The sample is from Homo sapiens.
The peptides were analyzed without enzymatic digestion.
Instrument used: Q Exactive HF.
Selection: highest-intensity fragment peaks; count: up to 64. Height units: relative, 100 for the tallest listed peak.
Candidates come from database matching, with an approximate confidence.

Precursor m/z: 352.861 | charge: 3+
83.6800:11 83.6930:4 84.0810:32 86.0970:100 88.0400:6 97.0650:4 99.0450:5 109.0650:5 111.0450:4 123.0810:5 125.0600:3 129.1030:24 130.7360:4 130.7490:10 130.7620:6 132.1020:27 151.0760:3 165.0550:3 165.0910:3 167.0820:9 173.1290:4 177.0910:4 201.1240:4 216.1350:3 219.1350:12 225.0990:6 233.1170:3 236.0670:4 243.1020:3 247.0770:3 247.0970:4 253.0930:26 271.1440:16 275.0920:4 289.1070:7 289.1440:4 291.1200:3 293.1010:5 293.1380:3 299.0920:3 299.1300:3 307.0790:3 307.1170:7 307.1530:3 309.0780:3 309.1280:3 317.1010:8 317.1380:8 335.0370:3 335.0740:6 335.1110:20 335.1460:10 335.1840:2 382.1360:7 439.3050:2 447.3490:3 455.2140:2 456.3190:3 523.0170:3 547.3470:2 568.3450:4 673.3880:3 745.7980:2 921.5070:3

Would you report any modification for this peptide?
No, none.

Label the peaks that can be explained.
immonium K-NH3: 84.0810
immonium L/I: 86.0970
a1: 88.0400
y1: 132.1020
y2-H2O: 201.1240
y2: 219.1350
a2: 225.0990
b2: 253.0930
b5++: 299.1300
b3: 382.1360
y5: 547.3470

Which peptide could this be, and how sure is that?
DHEKSKLSL, confident, 99%

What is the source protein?
U3 small nucleolar ribonucleoprotein protein MPP10 (MPHOSPH10, O00566), residues 461 to 469.

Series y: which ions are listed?
y1, y2 and y5.

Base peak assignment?
The peak at m/z 86.0970 is assigned to immonium L/I, which represents the immonium ion of leucine or isoleucine.